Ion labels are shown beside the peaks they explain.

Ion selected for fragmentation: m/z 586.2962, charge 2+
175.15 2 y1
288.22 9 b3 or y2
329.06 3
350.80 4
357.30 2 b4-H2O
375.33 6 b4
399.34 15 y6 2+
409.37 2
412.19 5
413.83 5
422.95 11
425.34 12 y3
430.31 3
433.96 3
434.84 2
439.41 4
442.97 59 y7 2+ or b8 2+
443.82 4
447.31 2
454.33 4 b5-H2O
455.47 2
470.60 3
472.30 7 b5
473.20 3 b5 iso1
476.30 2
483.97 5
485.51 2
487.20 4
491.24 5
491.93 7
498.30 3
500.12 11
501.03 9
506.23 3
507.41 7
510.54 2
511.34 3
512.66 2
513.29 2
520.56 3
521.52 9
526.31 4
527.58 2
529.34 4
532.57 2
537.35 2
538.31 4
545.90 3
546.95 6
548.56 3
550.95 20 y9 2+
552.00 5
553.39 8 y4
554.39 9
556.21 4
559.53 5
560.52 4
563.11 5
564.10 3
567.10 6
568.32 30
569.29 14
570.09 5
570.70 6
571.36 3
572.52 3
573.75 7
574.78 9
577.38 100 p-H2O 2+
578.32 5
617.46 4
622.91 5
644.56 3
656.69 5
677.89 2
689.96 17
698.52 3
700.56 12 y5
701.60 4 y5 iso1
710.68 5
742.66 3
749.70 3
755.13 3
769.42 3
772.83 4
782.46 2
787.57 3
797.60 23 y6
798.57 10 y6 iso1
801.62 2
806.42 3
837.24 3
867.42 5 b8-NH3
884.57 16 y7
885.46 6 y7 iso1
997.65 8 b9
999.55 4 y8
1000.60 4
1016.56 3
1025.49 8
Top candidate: ATDSPFQHIR
Estimated confidence: 0.99
Modifications: none
Elemental formula: C51H78N16O16
Measured neutral mass: 1170.578 Da
Order not fixed by the main ion series: H8-I9

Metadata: Species listed for the study: Bathymodiolus thermophilus and Bathymodiolus azoricus. Sample details: material: gill tissue. Cleavage enzyme: trypsin. Fragment tolerance: 0.5 m/z.